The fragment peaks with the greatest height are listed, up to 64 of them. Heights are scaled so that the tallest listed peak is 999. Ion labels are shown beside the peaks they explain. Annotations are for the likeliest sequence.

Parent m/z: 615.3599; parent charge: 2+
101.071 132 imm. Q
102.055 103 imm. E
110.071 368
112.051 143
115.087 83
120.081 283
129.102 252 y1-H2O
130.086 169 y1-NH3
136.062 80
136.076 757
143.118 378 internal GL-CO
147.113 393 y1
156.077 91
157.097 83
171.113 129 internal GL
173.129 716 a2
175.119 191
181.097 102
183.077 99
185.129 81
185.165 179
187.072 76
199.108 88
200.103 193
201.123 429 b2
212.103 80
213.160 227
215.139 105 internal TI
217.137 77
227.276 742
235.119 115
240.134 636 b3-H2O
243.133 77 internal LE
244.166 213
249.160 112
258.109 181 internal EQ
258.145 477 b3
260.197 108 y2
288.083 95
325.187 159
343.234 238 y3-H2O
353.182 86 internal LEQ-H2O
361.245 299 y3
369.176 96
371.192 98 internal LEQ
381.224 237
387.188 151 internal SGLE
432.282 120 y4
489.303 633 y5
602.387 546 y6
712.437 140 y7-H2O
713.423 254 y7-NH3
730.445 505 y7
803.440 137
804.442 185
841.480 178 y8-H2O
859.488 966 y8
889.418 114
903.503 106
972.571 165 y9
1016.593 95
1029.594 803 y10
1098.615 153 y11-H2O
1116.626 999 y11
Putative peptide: ISGLEQLGATIK
Assignment confidence: 0.99
Mods: none
Molecular formula: C54H96N14O18
Precursor mass error: +2.1 ppm
Explained intensity: 65%
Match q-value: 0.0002
Measured neutral mass: 1228.705 Da

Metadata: Digestion: trypsin. Ion dissociation was performed by HCD.